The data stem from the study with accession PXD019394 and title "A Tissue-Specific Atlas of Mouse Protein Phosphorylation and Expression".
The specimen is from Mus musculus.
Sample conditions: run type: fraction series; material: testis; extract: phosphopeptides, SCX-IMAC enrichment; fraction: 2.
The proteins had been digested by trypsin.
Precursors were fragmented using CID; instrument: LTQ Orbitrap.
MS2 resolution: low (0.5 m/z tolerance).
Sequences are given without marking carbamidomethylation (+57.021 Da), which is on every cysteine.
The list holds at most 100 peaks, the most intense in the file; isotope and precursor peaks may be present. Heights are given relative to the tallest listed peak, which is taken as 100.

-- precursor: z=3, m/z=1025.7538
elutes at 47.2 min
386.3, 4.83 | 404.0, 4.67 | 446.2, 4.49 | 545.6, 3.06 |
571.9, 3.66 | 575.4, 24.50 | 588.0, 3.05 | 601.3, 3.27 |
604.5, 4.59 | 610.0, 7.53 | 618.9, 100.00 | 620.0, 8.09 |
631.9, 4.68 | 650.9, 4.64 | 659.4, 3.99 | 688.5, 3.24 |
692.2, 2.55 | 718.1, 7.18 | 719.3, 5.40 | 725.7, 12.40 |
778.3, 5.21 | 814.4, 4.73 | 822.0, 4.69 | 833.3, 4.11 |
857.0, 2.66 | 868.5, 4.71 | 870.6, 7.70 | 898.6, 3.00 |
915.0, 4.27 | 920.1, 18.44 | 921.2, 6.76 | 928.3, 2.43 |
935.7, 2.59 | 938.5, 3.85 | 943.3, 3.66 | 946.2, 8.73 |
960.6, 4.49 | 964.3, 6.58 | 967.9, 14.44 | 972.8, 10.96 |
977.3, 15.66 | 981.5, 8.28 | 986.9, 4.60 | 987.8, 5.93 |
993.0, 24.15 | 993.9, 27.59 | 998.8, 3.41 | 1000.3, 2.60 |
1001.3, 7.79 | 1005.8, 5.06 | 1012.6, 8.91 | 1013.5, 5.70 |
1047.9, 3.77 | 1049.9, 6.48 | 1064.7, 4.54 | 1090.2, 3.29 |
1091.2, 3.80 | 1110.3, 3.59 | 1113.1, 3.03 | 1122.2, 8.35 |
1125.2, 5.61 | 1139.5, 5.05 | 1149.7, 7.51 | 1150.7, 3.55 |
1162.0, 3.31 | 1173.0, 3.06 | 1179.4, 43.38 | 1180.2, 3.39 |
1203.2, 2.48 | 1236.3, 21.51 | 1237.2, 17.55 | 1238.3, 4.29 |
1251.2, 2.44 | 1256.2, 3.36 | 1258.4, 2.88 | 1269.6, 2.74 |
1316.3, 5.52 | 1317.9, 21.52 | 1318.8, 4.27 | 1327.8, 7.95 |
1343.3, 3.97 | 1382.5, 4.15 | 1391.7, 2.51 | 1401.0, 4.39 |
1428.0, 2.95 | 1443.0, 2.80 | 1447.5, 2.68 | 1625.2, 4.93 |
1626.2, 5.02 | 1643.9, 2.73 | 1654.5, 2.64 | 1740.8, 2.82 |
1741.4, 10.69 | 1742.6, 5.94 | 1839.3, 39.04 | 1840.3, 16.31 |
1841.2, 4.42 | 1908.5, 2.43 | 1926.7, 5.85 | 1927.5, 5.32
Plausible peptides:
1. AIQEYIDLS(ph)S(ph)DTEDVSPNCSSTVQEK | 0.55
2. AIQEYIDLSS(ph)DT(ph)EDVSPNCSSTVQEK | 0.25
3. AIQEYIDLS(ph)SDT(ph)EDVSPNCSSTVQEK | 0.15
The doubt is over which residue is modified.
Source protein: SWI/SNF-related matrix-associated actin-dependent regulator of chromatin subfamily A containing DEAD/H box 1 (Smarcad1, Q04692)
Protein positions: 88-113
Observed mass: 3074.240 Da
What each peak is (best match): y11^2+ = 618.9, y20^2+ = 1179.4, b15 = 1839.3, y10^2+ = 575.4, parent-H3PO4^3+ = 993.0, y22^2+ = 1317.9, y11 or b21^2+ = 1236.3, b15^2+ or y8-H2O = 920.1, b15 M+1 = 1840.3, y13^2+ = 725.7, y17-H2O^2+ = 972.8, b15-H3PO4 = 1741.4, b17^2+ = 1012.6, b8 = 946.2, y19^2+ = 1122.2, y17^2+ = 981.5, b6 = 718.1, b15-H3PO4 M+1 = 1742.6, y7 = 778.3, b13 M+1 = 1626.2, b13 = 1625.2, y3 = 404.0, b7 = 833.3, b5-NH3 = 588.0, b8-H2O = 928.3